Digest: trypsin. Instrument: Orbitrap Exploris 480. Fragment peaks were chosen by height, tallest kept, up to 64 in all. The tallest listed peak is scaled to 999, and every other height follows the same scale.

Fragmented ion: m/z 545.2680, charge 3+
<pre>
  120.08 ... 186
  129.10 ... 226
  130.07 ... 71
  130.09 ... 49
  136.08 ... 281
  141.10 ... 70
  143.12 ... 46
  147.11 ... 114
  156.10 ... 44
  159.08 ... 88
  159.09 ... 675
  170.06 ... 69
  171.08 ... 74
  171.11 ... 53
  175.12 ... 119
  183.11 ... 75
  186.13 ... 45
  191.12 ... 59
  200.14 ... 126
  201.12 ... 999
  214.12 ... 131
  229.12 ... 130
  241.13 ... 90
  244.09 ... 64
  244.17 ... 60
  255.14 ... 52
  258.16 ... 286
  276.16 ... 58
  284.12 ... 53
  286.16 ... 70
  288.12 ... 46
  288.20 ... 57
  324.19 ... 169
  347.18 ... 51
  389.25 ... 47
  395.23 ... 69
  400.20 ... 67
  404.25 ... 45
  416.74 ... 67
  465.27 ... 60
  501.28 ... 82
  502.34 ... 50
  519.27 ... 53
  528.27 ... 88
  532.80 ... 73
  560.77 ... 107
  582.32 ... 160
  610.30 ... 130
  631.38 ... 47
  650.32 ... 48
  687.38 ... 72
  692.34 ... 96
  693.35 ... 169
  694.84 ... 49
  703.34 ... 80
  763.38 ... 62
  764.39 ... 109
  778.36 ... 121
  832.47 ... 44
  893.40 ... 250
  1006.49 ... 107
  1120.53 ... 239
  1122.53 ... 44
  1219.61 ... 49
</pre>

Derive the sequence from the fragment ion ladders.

With m/z 545.2680 and charge 3+, the precursor has a neutral mass of 1632.782 Da.

y series, read from the C-terminus, starting from water plus a proton (19.018):
y1 147.11: +128.09 = K
y2 276.16: +129.05 = E
y3 404.25: +128.09 = K
y4 519.27: +115.02 = D
y5 650.32: +131.05 = M
y6 778.36: +128.04 = Q
y7 893.40: +115.04 = D
y8 1006.49: +113.09 = L/I
y9 1120.53: +114.04 = N
y10 1219.61: +99.08 = V
What remains between the final y ion and the whole peptide (MH+)? 414.18 = an unread stretch

So far the sequence reads [gap 414.18]VNLDQMDKEK, with masses in place of the unread parts. Leu and Ile weigh the same, so both are written L.

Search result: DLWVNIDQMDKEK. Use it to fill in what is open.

DLW accounts for the 414.18 gap (calc. 414.190).
The peptide's calculated mass is 1632.782 Da.

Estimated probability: 99%
Matched peaks:
129.10 → y1-H2O
130.09 → y1-NH3
147.11 → y1
159.09 → immonium W
201.12 → a2
214.12 → internal-VN
229.12 → b2
244.09 → internal-DQ
258.16 → internal-WV-CO
276.16 → y2
286.16 → internal-WV
400.20 → internal-WVN
404.25 → y3
519.27 → y4
560.77 → y9(2+)
610.30 → y10(2+)
650.32 → y5
694.84 → y11-NH3(2+)
703.34 → y11(2+)
778.36 → y6
893.40 → y7
1006.49 → y8
1120.53 → y9
1219.61 → y10